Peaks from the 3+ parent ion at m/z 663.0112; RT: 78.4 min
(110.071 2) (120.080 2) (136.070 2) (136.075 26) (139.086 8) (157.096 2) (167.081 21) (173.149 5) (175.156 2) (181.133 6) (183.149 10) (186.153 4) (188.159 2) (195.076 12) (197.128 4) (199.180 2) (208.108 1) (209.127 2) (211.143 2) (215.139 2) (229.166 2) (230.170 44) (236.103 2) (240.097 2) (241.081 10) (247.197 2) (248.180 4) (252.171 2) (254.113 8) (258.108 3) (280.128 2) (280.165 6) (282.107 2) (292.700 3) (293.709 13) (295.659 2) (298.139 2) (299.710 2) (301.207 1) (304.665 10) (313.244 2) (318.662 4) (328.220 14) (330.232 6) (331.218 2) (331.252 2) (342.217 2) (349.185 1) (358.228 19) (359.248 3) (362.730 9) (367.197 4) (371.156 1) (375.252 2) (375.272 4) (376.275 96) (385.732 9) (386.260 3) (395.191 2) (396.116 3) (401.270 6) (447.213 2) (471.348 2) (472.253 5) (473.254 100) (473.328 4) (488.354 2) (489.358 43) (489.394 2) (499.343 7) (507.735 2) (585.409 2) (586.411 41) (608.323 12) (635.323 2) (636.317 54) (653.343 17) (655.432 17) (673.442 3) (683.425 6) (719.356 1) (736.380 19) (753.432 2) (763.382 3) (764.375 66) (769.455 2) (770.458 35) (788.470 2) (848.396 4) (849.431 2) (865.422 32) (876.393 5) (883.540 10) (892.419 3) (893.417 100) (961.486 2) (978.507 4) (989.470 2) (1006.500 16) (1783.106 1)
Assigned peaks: immonium Y = 136.075, internal PI-CO = 183.149, internal PI = 211.143, intact tag = 230.170, internal QE-H2O = 240.097, internal QE = 258.108, y3++ = 293.709, y4-H3PO4++ = 328.220, a1 = 330.232, b1 = 358.228, y1-NH3 = 359.248, y1 = 376.275, y5-H3PO4++ = 385.732, internal LDS(+79.97) = 396.116, y2-H2O = 471.348, b2 = 473.254, y2 = 489.358, y3 = 586.411, a3 = 608.323, b3 = 636.317, y4-H3PO4 = 655.432, y4-NH3 = 736.380, b4 = 764.375, y5-H3PO4 = 770.458, a5 = 865.422, b5-NH3 = 876.393, y6-H3PO4 = 883.540, b5 = 893.417, a6 = 978.507, b6-NH3 = 989.470, b6 = 1006.500
Possible identities:
  (+229.16)-QDYQEILDS(+79.97)PIK(+229.16): high
Mods: a TMT 6/10/11-plex tag on the N-terminus, phosphorylation on S9 and a TMT 6/10/11-plex tag on K12 | Elemental formula: C80[13C]8H142N17[15N]2O30P | Calculated monoisotopic mass: 1986.0117 Da | Share of listed intensity explained: 76% | Backbone bonds with an ion: 9 of 11 | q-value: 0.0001 | Protein match: Solute carrier family 35 member G2 (SLC35G2, Q8TBE7) | Location: 401-412 | Organism: Homo sapiens | Observed mass: 1986.012 Da

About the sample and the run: Sample: Homo sapiens. The sample: material: biliary tract cancer cells; strain: KKU-100; time: 15 min; extract: Fe(III)-IMAC phosphopeptide enrichment. Protease for the digest: trypsin. Acquired on Q Exactive.